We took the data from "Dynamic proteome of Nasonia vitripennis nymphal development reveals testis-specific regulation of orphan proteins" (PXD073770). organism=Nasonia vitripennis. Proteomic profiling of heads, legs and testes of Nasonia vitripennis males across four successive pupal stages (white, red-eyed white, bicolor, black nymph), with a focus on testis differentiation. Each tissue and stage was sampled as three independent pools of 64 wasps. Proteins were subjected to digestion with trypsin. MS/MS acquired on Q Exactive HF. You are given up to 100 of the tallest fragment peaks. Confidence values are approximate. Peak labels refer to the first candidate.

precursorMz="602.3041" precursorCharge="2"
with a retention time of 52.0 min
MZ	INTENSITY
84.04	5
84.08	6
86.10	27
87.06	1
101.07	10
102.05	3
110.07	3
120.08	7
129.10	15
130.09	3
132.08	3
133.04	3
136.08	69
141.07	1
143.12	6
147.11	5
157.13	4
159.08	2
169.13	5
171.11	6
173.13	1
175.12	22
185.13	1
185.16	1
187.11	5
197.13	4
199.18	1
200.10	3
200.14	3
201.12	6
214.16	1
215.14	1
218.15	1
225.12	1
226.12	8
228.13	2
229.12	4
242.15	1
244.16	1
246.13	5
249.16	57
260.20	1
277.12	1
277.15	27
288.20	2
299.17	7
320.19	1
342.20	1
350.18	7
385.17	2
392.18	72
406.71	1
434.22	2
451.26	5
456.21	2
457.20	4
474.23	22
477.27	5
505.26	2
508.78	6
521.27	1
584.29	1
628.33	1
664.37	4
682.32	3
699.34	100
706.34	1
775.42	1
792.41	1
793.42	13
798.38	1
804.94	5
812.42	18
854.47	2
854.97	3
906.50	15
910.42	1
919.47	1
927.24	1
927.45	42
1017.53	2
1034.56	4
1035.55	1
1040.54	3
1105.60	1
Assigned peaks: immonium Q-NH3 (84.04); immonium L/I (86.10); immonium Q (101.07); immonium Y (136.08); y1 (175.12); internal LD-CO (201.12); internal PQ (226.12); internal LD (229.12); a2 (249.16); b2 (277.15); internal LDL (342.20); y6^2 (350.18); b3 (392.18); y7^2 (406.71); y4-NH3 (457.20); y4 (474.23); a4 (477.27); b4 (505.26); y6-NH3 (682.32); y6 (699.34); y7 (812.42); y8-NH3 (910.42); y8 (927.45); y9 (1040.54)
Candidate peptides: {"YLDLPQPSDR": 0.99}
Modified residues: none
Chemical formula: C53H82N14O18
Calculated monoisotopic mass: 1202.5932 Da
Precursor error: +0.4 ppm
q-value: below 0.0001
Protein match: Glutamine synthetase (A0A7M7T9S9)
Protein positions: 60-69
Protein's organism: Nasonia vitripennis
Neutral mass: 1202.594 Da